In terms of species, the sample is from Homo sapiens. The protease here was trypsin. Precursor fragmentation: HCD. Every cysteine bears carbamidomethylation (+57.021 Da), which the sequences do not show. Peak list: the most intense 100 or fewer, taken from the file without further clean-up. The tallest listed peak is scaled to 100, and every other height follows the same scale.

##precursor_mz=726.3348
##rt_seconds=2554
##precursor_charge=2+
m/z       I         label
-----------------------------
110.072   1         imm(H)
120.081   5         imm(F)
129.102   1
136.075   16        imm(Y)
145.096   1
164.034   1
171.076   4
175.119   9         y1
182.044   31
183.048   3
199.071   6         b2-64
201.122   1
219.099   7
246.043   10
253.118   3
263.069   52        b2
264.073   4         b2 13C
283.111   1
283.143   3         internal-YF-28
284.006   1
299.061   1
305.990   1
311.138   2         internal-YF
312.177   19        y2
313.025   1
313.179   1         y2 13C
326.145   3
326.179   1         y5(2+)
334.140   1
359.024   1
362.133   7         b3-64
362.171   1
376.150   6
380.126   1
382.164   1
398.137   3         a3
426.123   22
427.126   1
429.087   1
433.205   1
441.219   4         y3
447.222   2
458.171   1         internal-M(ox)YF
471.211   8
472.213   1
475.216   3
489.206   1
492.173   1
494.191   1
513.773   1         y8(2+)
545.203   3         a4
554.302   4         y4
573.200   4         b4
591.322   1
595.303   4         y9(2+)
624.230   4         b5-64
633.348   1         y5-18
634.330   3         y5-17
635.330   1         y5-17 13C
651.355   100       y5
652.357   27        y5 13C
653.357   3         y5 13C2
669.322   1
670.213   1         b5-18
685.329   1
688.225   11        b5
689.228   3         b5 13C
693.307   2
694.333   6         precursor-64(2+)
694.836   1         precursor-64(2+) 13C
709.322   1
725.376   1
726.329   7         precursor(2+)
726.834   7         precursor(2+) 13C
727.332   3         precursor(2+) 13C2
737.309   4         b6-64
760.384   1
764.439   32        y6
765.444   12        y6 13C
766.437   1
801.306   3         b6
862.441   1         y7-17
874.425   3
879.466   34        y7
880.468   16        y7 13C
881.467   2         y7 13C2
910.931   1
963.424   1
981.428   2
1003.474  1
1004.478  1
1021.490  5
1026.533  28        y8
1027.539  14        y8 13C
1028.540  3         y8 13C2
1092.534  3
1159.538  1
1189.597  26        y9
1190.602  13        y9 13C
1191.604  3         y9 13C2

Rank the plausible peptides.
DM(ox)YFDIPLEHR [99%]